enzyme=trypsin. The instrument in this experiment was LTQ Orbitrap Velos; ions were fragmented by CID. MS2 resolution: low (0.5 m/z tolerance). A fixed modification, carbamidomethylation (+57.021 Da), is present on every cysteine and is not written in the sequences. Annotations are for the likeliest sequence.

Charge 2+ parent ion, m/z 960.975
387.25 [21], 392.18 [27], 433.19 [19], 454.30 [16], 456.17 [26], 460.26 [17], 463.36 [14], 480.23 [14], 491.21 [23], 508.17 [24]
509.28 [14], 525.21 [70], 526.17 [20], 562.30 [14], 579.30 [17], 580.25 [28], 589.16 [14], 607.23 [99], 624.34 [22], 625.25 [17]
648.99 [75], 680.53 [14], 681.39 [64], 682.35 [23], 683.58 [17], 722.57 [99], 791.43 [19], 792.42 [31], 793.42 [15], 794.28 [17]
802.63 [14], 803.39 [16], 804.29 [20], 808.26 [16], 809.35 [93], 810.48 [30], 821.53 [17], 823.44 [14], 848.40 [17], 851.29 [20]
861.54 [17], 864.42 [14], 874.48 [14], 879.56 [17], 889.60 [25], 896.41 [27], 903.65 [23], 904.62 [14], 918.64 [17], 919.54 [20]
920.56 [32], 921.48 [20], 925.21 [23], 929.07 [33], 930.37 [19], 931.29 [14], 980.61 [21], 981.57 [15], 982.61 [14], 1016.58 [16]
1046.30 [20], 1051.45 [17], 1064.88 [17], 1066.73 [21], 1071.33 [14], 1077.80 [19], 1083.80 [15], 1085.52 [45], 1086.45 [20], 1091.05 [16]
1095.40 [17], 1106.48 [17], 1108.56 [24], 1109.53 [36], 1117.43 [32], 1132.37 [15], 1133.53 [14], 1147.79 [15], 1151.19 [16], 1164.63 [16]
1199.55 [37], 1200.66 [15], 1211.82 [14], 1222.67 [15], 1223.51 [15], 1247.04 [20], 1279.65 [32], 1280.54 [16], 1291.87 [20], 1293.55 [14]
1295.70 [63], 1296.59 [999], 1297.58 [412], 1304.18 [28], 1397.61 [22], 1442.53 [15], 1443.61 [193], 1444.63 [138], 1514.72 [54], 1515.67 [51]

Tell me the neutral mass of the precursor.
The neutral mass is 1919.935 Da, from (m/z − 1.00728) × 2.

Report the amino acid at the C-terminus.
Residue: arginine (R).

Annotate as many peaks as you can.
ion	m/z
y4+	525.21
y5+	624.34
y6+	681.39
y7+	809.35
y9+	1085.52
y10+	1199.55
y11+	1296.59
y11++	648.99
y12+	1443.61
y12++	722.57
y13+	1514.72
y4-NH3+	508.17
y7-NH3+	792.42
y8-H2O+	920.56
b6-H2O+	607.23
y4+ isotope	526.17
y6+ isotope	682.35
y7-NH3+ isotope	793.42
y7+ isotope	810.48
y8-H2O+ isotope	921.48
y9+ isotope	1086.45
y10+ isotope	1200.66
y12+ isotope	1444.63
y13+ isotope	1515.67

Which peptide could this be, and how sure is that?
YGSVAFPNFEQGVACLR[+6.0201]
Match confidence: 0.99
Competing matches: -

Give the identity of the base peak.
The peak at m/z 1296.59 comes from y11+, that is, the last 11 residues (PNFEQGVACLR), charge 1+.